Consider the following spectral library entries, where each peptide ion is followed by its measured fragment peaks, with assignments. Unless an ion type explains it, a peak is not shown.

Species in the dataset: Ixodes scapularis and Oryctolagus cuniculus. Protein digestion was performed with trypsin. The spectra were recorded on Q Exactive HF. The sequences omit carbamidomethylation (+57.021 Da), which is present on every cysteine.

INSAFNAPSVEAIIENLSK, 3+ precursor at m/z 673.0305
147.114	4	y1
157.098	2	internal PS-CO
167.082	11	internal PS-H2O
183.114	3	internal LS-H2O
185.093	9	internal PS
187.108	2	internal SV
199.182	6	internal II-CO
200.140	6	a2
201.125	4	internal LS
202.084	3	internal NS
211.109	4	b2-NH3
216.136	2	y2-H2O
227.178	3	internal II
228.136	20	b2
229.120	10	internal VE
234.146	20	y2
243.136	2	internal IE
244.094	6	internal EN
262.120	7	internal FN
266.152	9	internal PSV-H2O
273.121	7	internal NSA
284.162	6	internal PSV
297.158	11	b3-H2O
300.158	2	internal VEA
315.169	8	b3
333.158	8	internal AFN
347.229	11	y3
357.179	16	internal IEN
368.196	6	b4-H2O
369.175	3	b4-NH3
386.204	3	b4
413.206	18	internal PSVE
420.190	8	internal NSAF
444.250	3	y4-NH3
461.276	28	y4
470.261	8	internal IIEN
484.245	17	internal PSVEA
533.272	3	b5
572.305	9	y5-H2O
573.300	3	y5-NH3
590.319	50	y5
597.327	7	internal PSVEAI
630.294	8	b6-NH3
647.322	9	b6
650.363	2	y12^2
690.363	2	a7
700.348	9	b7-H2O
701.338	16	b7-NH3
703.404	100	y6
718.356	23	b7
816.489	43	y7
884.432	15	b9-H2O
887.532	35	y8
902.447	3	b9
984.503	3	b10-NH3
998.568	6	y9-H2O
1001.508	3	b10
1016.573	29	y9
1115.634	6	y10
1201.584	7	b12
1202.643	8	y11
1299.735	11	y12
P(correct): 0.99

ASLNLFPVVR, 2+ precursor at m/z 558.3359
86.097	100	imm(L/I)
87.056	4	imm(N)
120.082	7	imm(F)
131.083	9	a2
141.066	5	b2-H2O
158.093	2	y1-NH3
159.077	12	b2
169.135	2	internal PV-CO
173.130	10	internal SL-CO
175.120	15	y1
183.114	7	internal SL-H2O
197.130	3	internal PV
199.145	2	internal VV
200.141	10	internal LN-CO
201.125	7	internal SL
228.136	33	internal LN
254.151	22	b3-H2O
257.162	2	y2-NH3
272.163	2	b3
274.189	3	y2
296.199	5	internal PVV
297.155	3	internal SLN-H2O
315.168	6	internal SLN
341.221	5	internal LNL
368.196	4	b4-H2O
369.179	7	b4-NH3
373.257	3	y3
375.204	4	internal NLF
386.206	6	b4
428.251	1	internal SLNL
443.268	7	internal FPVV
453.286	5	y4-NH3
470.312	81	y4
481.280	2	b5-H2O
482.265	2	b5-NH3
499.291	5	b5
600.357	2	y5-NH3
617.381	52	y5
730.465	16	y6
827.482	2	y7-NH3
844.510	13	y7
P(correct): 0.99

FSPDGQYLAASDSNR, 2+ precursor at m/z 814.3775
120.082	21	imm(F)
136.076	15	imm(Y)
158.094	6	y1-NH3
175.120	82	y1
207.114	8	a2
235.109	6	b2
270.110	23	internal PDG
376.198	42	y3
398.170	35	internal PDGQ
491.224	10	y4
561.231	7	y5-NH3
578.258	40	y5
649.291	76	y6
688.319	6	y13-H2O^2
688.815	8	y13-NH3^2
697.325	37	y13^2
720.332	100	y7
833.420	72	y8
996.486	66	y9
1124.541	8	y10
1181.570	24	y11
P(correct): 0.99

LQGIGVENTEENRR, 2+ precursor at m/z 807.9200
112.088	6	imm(R-NH3)
175.120	62	y1
186.089	4	internal QG
225.124	19	b2-NH3
228.136	4	internal GIG
242.152	58	b2
282.146	11	b3-NH3
299.174	81	b3
327.205	5	internal GIGV
384.262	34	a4
412.257	10	b4
428.237	22	y3-NH3
445.265	52	y3
459.727	26	y7^2
469.279	4	b5
556.297	5	y4-H2O
557.288	19	y4-NH3
568.352	4	b6
573.784	6	y9^2
574.308	33	y4
602.292	17	y10^2
658.834	19	y11^2
678.834	10	y12-NH3^2
686.327	15	y5-NH3
687.344	53	y12^2
697.395	10	b7
742.865	15	y13-NH3^2
743.365	15	y13-NH3^2 isotope
751.372	13	y13^2
787.384	14	y6-NH3
798.914	50	prec-H2O^2
799.410	100	prec-NH3^2
811.437	5	b8
901.421	34	y7-NH3
918.446	30	y7
1029.480	13	y8-H2O
1030.466	56	y8-NH3
1047.484	16	y8
1129.532	12	y9-NH3
1186.549	63	y10-NH3
1203.572	19	y10
1299.638	4	y11-NH3
1356.654	43	y12-NH3
1440.692	18	b13
P(correct): 0.99

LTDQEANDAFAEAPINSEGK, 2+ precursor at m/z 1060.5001
187.146	3	a2
197.130	3	b2-H2O
204.136	9	y2
215.141	7	b2
217.083	2	internal TD
244.094	8	internal DQ
258.110	5	internal QE
301.117	2	internal AND
315.168	5	y3-H2O
325.189	7	internal PIN
327.132	3	internal TDQ-H2O
329.148	3	internal QEA
333.179	3	y3
345.143	4	internal TDQ
355.127	3	internal DQE-H2O
373.137	4	internal DQE
412.221	3	internal PINS
420.212	14	y4
444.173	3	internal DQEA
458.226	3	b4
474.187	5	internal TDQE
516.245	2	y5-H2O
517.231	6	y5-NH3
534.256	24	y5
541.267	6	internal PINSE
569.259	4	b5-H2O
587.273	6	b5
640.295	5	b6-H2O
647.343	4	y6
658.313	6	b6
726.387	5	y7-H2O
727.374	8	y7-NH3
744.394	100	y7
755.329	3	b7-NH3
772.352	3	b7
797.420	5	y8-H2O
798.410	5	y8-NH3
815.432	51	y8
869.374	3	b8-H2O
870.360	5	b8-NH3
887.389	5	b8
926.468	7	y9-H2O
940.401	4	b9-H2O
941.397	4	b9-NH3
944.482	18	y9
958.413	4	b9
1015.514	40	y10
1051.504	2	prec-H2O^2
1105.488	3	b10
1162.583	27	y11
1233.620	16	y12
1288.554	3	b12-NH3
1348.649	12	y13
1445.672	3	y14-NH3
1462.691	12	y14
1533.732	13	y15
1662.780	3	y16
P(correct): 0.99

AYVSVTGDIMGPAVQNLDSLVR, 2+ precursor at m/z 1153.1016
159.114	2	internal VS-CO
169.098	4	internal PA
175.120	12	y1
187.109	6	internal VS
201.125	7	internal VT
207.114	14	a2
226.119	3	internal GPA
235.110	25	b2
240.136	10	internal VTG-H2O
258.148	2	internal VTG
268.167	6	internal PAV
274.105	7	internal TGD
274.188	6	y2
286.142	2	internal GDI
288.157	3	internal SVT
334.178	8	b3
373.172	2	internal VTGD
387.275	2	y3
403.200	38	b4-H2O
421.211	6	b4
474.308	34	y4
502.269	8	b5-H2O
589.333	9	y5
775.368	6	b8-H2O
793.380	8	b8
816.468	12	y7
926.516	3	y8-H2O
927.508	12	y8-NH3
944.528	30	y8
1043.596	13	y9
1211.685	58	y11
1250.679	4	y12-H2O
1268.708	100	y12
1399.745	63	y13
1512.827	16	y14
1627.865	8	y15
1684.891	23	y16
1785.938	25	y17
P(correct): 0.99